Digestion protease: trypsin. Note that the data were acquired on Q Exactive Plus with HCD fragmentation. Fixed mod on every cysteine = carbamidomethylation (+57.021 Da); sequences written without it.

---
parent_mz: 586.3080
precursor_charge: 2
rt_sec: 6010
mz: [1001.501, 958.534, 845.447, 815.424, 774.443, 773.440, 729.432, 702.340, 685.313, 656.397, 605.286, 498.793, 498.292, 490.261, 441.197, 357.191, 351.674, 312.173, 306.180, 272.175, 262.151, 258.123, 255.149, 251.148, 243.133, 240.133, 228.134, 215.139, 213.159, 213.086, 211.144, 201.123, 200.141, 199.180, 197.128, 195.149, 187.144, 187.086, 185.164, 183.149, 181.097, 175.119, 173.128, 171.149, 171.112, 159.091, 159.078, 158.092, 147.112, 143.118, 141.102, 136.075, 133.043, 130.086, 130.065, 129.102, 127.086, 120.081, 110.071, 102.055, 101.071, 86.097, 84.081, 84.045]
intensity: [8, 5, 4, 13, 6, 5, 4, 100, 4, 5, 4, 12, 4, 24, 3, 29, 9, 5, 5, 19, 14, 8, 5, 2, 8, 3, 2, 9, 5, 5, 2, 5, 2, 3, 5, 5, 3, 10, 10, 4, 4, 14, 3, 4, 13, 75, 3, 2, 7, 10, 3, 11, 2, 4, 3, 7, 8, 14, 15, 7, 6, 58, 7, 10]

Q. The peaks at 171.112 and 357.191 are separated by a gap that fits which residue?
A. Taking the difference yields 186.079, in agreement with tryptophan (W), residue mass 186.079.

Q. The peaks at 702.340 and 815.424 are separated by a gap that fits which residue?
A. The match is leucine or isoleucine (L/I): gap 113.084, residue mass 113.084.

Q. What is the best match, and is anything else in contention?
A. VAWIPDVESR (confident)

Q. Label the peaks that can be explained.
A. 84.045 = imm. E-H2O | 86.097 = imm. L/I | 102.055 = imm. E | 143.118 = a2 | 158.092 = y1-NH3 | 159.091 = imm. W | 171.112 = b2 | 175.119 = y1 | 183.149 = internal IP-CO | 211.144 = internal IP | 213.086 = internal PD | 258.123 = internal AW | 262.151 = y2 | 351.674 = y6++ | 357.191 = b3 | 441.197 = internal PDVE | 490.261 = y4 | 605.286 = y5 | 685.313 = y6-NH3 | 702.340 = y6 | 815.424 = y7 | 1001.501 = y8

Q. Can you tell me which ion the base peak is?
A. Assignment for m/z 702.340: y6, i.e. the last 6 residues (PDVESR), charge 1+.